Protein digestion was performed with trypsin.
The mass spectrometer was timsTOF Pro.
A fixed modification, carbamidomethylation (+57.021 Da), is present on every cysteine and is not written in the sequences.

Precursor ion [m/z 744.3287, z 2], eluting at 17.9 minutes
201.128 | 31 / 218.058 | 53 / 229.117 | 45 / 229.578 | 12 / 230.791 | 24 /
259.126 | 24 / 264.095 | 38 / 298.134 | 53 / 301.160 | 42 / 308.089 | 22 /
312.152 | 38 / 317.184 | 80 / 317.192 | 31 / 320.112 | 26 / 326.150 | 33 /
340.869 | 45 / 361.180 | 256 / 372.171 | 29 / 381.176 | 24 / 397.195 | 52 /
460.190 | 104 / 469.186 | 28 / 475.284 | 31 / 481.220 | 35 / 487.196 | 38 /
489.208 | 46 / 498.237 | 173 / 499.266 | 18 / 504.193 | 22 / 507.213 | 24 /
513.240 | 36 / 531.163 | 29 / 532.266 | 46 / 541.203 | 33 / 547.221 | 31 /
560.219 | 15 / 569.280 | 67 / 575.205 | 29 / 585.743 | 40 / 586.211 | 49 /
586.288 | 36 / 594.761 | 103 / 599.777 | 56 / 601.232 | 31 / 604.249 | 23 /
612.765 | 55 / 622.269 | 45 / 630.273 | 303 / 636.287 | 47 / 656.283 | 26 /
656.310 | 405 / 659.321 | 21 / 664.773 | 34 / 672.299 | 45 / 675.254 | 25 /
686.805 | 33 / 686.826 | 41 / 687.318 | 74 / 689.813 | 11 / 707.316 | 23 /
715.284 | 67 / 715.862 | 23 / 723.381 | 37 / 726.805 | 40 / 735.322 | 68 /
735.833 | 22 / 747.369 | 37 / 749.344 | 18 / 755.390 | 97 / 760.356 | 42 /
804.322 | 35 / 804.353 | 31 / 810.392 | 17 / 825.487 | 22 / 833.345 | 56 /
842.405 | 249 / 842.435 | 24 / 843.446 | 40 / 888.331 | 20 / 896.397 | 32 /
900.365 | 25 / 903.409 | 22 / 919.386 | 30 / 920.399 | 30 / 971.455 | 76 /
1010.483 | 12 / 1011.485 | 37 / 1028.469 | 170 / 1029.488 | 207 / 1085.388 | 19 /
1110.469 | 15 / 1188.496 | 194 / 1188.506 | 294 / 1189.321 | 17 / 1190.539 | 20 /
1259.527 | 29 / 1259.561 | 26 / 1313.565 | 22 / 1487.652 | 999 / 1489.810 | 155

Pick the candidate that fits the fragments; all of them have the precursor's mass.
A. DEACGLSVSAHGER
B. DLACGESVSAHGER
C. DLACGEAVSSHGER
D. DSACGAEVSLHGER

Option B. Matched fragment ions of the b and y series: 9 for A, 17 for B, 14 for C and 5 for D.

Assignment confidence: 0.99
Interpreted peaks: 218.058 [int. CG], 229.117 [b2], 361.180 [y3], 460.190 [b4], 481.220 [y4-NH3], 498.237 [y4], 569.280 [y5], 585.743 [y11-H2O++], 594.761 [y11++], 630.273 [y12++], 656.310 [y6], 686.826 [y13++], 715.284 [b7-H2O], 735.322 [parent-H2O++], 755.390 [y7], 842.405 [y8], 919.386 [b9], 971.455 [y9], 1010.483 [y10-H2O], 1028.469 [y10], 1188.506 [y11], 1259.527 [y12], 1313.565 [b13], 1487.652 [parent]